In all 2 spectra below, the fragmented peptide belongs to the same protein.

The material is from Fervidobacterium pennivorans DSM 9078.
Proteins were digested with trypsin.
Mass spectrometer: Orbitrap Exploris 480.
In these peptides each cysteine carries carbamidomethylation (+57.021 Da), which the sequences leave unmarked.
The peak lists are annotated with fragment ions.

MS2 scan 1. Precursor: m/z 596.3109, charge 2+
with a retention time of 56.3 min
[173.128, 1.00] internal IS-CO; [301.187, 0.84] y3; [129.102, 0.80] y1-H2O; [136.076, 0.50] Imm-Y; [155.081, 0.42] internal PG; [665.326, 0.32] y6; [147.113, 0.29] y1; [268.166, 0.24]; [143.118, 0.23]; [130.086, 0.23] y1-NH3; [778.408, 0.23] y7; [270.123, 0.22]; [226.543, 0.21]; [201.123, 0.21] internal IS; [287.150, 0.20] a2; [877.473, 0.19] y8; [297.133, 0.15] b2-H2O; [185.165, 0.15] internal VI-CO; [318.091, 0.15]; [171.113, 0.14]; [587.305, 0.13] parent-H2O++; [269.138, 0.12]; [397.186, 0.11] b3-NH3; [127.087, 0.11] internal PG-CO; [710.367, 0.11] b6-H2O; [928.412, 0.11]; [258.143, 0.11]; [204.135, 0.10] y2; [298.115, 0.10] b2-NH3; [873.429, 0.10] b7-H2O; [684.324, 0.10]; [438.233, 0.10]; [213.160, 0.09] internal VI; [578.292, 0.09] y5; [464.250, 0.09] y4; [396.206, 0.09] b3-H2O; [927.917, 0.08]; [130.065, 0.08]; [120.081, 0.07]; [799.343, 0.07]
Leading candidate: QWVISNYPGK
P(correct): 0.99

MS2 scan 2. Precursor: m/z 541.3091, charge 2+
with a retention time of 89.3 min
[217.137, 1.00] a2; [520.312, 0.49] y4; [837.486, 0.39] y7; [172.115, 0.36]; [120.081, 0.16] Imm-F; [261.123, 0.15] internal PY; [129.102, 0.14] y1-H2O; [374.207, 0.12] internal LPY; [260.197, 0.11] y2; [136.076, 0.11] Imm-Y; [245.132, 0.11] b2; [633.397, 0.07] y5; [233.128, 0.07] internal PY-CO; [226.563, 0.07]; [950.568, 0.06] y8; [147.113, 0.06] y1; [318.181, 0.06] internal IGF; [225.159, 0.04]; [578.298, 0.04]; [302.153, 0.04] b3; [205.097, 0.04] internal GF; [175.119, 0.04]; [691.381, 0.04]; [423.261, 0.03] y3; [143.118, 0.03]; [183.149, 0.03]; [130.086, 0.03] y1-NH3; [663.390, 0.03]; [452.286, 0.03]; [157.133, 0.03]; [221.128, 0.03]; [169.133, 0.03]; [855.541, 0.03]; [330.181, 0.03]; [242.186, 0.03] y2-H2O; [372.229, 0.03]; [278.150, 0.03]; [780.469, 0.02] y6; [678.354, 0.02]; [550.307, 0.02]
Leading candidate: MIGFLPYLK
P(correct): 0.99

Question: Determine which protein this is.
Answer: Glycosidase (Ferpe_1425, H9UDA4).

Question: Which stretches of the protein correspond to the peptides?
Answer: QWVISNYPGK (26-35), MIGFLPYLK (124-132).

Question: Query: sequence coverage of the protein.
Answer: Together they cover 19 out of 668 residues (3%).